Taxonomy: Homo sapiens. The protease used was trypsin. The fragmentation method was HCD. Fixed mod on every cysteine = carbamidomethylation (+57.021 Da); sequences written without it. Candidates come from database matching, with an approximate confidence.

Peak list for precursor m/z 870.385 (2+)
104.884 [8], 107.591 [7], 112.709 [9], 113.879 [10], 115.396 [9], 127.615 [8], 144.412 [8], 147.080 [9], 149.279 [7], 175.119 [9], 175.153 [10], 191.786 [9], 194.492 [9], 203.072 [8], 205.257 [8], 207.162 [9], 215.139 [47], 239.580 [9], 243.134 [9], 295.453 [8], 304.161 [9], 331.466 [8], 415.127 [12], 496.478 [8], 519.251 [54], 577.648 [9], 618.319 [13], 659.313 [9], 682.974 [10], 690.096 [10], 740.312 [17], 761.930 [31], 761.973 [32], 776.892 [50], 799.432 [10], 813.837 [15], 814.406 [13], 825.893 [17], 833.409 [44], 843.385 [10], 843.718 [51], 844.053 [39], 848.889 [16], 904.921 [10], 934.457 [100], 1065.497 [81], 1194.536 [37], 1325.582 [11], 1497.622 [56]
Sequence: IEN(deam)GMEMTNTVSQER
P(correct): 99%
Theoretical neutral mass: 1738.7502 Da; Matched intensity: 51%; Bonds covered: 11 of 14; From protein: AT-rich interactive domain-containing protein 4A (ARID4A, P29374); Location: 871-885; Protein's organism: Homo sapiens; Precursor neutral mass: 1738.755 Da
Peaks accounted for: y_1 175.119, y_2 304.161, y_4 519.251, y_5 618.319, y_7 833.409, y_8 934.457, y_9 1065.497, y_10 1194.536, y_11 1325.582, y_13 1497.622, y_14++ 813.837, b_2 243.134, y_13-H2O++ 740.312, a_2 215.139